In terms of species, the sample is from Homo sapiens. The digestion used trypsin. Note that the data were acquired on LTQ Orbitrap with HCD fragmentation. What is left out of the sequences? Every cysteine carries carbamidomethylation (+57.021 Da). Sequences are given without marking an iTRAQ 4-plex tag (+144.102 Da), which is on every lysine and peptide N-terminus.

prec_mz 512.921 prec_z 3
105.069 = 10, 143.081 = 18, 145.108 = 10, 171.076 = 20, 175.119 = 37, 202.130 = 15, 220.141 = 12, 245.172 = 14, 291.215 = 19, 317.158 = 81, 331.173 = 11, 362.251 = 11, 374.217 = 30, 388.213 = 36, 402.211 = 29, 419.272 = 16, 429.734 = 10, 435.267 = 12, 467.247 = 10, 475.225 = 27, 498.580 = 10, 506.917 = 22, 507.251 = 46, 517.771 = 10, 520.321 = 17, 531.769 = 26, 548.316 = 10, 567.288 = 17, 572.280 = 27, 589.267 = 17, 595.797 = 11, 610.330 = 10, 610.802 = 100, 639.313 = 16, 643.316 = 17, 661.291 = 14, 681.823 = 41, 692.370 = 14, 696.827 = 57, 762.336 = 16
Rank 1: GDKGETGEQGDR - 99%
Explained intensity: 54%
Bonds covered: 8 of 11
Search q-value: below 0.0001
Source protein: Collagen alpha-1(I) chain (COL1A1, P02452)
Position in protein: 1094-1105
Measured neutral mass: 1535.741 Da
Residues whose order the peaks leave open: K3-E5, G10-D11
Annotated peaks: y1+ (175.12) | y4+ (475.23) | y6+ (661.29) | y7+ (762.34) | y10++ (610.80) | b1+ (202.13) | b2+ (317.16) | b5++ (388.21) | b7++ (467.25) | b8++ (531.77) | b9++ (595.80) | b11++ (681.82) | b6-H2O++ (429.73) | parent-H2O+++ (506.92) | parent-NH3+++ (507.25) | tag ion (145.11)